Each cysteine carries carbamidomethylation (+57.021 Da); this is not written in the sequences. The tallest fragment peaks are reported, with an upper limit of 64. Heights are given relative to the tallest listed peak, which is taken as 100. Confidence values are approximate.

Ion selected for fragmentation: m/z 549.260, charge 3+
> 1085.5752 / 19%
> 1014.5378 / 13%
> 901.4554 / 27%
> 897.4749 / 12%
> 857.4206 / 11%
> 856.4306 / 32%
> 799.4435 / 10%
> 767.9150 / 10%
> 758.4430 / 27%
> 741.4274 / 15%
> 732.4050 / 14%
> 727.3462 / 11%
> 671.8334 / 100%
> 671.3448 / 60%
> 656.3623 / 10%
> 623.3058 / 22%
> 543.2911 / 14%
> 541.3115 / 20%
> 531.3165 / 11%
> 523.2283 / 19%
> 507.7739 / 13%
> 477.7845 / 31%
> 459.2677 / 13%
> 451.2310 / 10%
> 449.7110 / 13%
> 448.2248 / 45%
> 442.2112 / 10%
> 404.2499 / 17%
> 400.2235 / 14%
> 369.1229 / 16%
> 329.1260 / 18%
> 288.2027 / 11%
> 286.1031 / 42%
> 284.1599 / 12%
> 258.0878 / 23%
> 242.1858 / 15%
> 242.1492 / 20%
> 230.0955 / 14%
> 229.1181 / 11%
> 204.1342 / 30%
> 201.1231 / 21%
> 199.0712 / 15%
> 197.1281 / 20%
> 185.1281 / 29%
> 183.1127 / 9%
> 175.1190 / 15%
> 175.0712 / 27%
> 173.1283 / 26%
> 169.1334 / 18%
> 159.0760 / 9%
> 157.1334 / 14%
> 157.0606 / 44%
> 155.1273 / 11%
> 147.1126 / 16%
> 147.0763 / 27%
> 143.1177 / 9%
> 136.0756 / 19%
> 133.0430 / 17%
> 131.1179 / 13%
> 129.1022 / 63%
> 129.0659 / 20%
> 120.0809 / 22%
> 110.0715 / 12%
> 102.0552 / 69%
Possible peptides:
1. SSEPCALCSLHSIGK (99%)
Chemical formula: C67H112N20O24S2; Calculated monoisotopic mass: 1644.7600 Da; Share of listed intensity explained: 51%; Bond coverage: 11 of 14; Source protein: Macrophage migration inhibitory factor (MIF, P14174); Residues: 53-67; Protein's organism: Homo sapiens
Explained peaks:
y12^2 671.8334
E immonium 102.0552
y1-H2O 129.1022
y12^3 448.2248
b2-H2O 157.0606
b3-H2O 286.1031
y2 204.1342
a2 147.0763
y8 901.4554
b2 175.0712
y11^2 623.3058
y5 541.3115
y10 1085.5752
internal-PCA 329.1260
y4 404.2499
C(cam) immonium 133.0430
y1 147.1126
y7 741.4274
y10^2 543.2911
y9 1014.5378
y9^2 507.7739
H immonium 110.0715
y13-H2O^2 727.3462
y8^2 451.2310
internal-PCAL 442.2112

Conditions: The sample was taken from Homo sapiens. Peptide fragmentation: HCD.